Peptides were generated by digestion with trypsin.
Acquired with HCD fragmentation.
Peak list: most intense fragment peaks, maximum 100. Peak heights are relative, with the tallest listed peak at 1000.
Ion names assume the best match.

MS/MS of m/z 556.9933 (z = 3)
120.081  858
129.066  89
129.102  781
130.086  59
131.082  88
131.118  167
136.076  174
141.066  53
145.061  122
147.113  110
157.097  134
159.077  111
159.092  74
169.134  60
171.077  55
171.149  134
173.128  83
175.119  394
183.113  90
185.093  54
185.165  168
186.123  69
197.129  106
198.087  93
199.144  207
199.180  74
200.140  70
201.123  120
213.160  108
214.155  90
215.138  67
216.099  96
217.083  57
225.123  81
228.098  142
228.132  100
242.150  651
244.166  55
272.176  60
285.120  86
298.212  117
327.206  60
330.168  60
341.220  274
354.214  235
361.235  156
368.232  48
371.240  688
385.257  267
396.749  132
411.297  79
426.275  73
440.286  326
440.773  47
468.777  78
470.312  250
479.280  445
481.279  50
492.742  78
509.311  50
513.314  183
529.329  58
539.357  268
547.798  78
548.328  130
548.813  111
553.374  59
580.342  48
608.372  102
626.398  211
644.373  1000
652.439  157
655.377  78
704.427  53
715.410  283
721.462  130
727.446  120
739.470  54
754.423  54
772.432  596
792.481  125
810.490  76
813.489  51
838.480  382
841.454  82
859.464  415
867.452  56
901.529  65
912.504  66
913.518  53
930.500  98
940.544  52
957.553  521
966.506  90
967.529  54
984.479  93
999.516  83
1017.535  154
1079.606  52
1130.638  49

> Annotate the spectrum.
y1 +R 175.12, y3 +PV 371.24, y3++ 186.12, y4 +V 470.31, y6 +SS 644.37, y7 +A 715.41, y8 +G 772.43, y9 +S 859.46, y10 +A 930.50, y11 +S 1017.54, b2 +IQ 242.15, b3 +V 341.22, b4 +V 440.29, b5 +V 539.36, b6 +L 652.44, b7 +S 739.47, y3-NH3 354.21, y8-H2O 754.42, y9-H2O 841.45, y11-H2O 999.52, b2-NH3 225.12, b7-H2O 721.46, a2 214.16, int(GA) 129.07, int(SA-CO) 131.08, int(SA-H2O) 141.07, int(SG) 145.06, int(SA) 159.08, int(VP-CO) 169.13, int(VV-CO) 171.15, int(LS-CO) 173.13, int(LS-H2O) 183.11, int(VL-CO) 185.17, int(VP) 197.13, int(ASG-H2O) 198.09, int(VV) 199.14, int(QV-CO) 200.14, int(LS) 201.12, int(VL) 213.16, int(ASG) 216.10, int(QV) 228.13, int(VVV) 298.21, int(VVVL) 411.30, int(QVVV) 426.28

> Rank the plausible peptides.
IQVVVLSASGASSVPVR
P(correct): 0.99

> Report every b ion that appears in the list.
b2, b3, b4, b5, b6 and b7.

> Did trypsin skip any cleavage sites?
No site was missed.

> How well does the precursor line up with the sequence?
Expected m/z 556.9929; deviation +0.6 ppm.

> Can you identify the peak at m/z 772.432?
The peak at m/z 772.432 is y8: the last 8 residues (GASSVPVR), charge 1+.